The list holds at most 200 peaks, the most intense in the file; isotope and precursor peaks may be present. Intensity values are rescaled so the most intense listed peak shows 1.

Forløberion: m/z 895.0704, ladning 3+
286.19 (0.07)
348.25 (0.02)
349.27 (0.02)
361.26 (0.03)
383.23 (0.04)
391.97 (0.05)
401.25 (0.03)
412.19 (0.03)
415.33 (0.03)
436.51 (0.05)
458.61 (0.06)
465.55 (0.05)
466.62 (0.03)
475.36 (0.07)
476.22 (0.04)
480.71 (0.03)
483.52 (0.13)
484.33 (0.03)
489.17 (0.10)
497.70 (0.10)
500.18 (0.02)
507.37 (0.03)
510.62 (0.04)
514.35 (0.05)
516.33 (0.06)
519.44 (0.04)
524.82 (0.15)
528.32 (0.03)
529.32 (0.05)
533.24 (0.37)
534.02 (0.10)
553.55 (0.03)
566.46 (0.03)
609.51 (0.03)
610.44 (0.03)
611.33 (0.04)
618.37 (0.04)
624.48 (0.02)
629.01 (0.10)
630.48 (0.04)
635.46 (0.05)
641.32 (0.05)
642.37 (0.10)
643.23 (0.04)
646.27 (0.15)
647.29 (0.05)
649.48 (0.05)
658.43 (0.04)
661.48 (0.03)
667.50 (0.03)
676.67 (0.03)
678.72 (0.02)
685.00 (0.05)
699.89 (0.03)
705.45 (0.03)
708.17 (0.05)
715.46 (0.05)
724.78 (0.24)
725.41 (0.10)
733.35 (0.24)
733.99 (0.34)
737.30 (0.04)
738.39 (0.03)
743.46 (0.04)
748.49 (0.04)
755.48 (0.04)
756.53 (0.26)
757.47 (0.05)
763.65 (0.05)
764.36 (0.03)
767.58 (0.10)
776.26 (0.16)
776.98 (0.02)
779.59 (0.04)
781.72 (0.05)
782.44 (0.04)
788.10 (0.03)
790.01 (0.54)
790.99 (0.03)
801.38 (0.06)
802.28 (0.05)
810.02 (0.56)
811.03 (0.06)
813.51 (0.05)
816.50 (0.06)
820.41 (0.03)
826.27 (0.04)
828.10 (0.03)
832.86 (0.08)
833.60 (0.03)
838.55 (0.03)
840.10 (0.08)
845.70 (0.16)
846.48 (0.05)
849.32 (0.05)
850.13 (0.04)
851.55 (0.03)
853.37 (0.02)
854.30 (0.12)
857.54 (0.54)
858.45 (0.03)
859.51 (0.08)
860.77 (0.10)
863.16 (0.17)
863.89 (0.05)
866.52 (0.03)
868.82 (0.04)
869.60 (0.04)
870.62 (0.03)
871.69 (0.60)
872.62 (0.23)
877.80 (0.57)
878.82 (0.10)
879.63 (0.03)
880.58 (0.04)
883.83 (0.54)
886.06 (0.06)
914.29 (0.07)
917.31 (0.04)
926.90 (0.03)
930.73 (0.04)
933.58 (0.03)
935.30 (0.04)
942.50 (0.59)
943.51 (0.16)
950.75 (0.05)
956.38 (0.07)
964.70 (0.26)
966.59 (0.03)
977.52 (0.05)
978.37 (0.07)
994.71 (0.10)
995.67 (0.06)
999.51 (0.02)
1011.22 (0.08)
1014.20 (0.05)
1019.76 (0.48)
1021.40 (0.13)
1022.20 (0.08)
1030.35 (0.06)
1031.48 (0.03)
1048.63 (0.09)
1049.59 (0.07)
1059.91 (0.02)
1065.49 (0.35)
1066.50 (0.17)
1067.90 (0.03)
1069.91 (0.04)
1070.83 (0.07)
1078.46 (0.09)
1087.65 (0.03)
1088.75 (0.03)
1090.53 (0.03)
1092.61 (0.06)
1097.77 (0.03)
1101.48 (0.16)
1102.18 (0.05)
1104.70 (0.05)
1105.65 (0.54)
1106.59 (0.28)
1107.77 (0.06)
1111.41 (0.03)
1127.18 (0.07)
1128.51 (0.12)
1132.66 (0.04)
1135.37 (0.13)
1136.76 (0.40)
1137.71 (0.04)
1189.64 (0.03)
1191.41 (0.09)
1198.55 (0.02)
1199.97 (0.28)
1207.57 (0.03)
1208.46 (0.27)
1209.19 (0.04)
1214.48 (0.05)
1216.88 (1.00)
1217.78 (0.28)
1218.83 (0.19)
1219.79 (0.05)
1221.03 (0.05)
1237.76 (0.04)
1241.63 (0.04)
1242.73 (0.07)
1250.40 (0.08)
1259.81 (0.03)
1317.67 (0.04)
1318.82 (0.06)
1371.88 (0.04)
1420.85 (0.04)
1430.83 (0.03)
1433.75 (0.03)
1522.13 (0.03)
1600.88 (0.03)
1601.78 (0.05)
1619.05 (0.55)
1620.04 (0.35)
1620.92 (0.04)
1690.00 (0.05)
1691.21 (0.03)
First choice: NHC[+57.0215]AYPNHAPTSDIYWNNIETR[+10.0083]
P(correct): 0.99
Modifications: carbamidomethylation on C3 and a heavy SILAC label on R22
Mass error: -0.6 ppm
Species: Staphylococcus aureus
Neutral mass: 2682.189 Da
Stretches of unproven order: N1-H2, P10-T11, S12-D13, T21-R22
Labelled peaks: 286.19 is y2+; 412.19 is b3+; 415.33 is y3+; 483.52 is b4+ or b13-H2O+++; 497.70 is b8++; 528.32 is y4+; 533.24 is b9++; 642.37 is y5+; 643.23 is y5+ M+1; 646.27 is b5+; 647.29 is b5+ M+1; 725.41 is b6-H2O+; 733.35 is b13++; 743.46 is b6+; 756.53 is y6+; 757.47 is y6+ M+1; 790.01 is b14++; 810.02 is y13++; 845.70 is y14++; 857.54 is b7+; 858.45 is b7+ M+1; 871.69 is b15++; 942.50 is y7+; 943.51 is y7+ M+1; 964.70 is b16++; 994.71 is b8+; 995.67 is b8+ M+1; 1019.76 is y17++; 1021.40 is b17++; 1048.63 is b9-NH3+; 1049.59 is b9-NH3+ M+1; 1065.49 is b9+; 1066.50 is b9+ M+1; 1078.46 is b18++; 1101.48 is y18++; 1105.65 is y8+; 1106.59 is y8+ M+1; 1135.37 is b19++; 1136.76 is y19++; 1199.97 is b20++; 1216.88 is y20++; 1420.85 is y11+; 1619.05 is y13+; 1620.04 is y13+ M+1; 1690.00 is y14+

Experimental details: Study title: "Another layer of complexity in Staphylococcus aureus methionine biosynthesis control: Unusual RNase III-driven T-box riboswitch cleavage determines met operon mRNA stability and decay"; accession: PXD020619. The biological material was derived from Staphylococcus aureus subsp. aureus str. Newman. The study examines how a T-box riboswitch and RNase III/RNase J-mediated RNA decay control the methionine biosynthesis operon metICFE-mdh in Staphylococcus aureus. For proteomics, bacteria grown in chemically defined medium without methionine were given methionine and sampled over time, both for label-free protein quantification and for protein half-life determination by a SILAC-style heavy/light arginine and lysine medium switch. Digest: trypsin. How were the ions fragmented? By CID. Expect fragment mass errors of up to 0.5 m/z.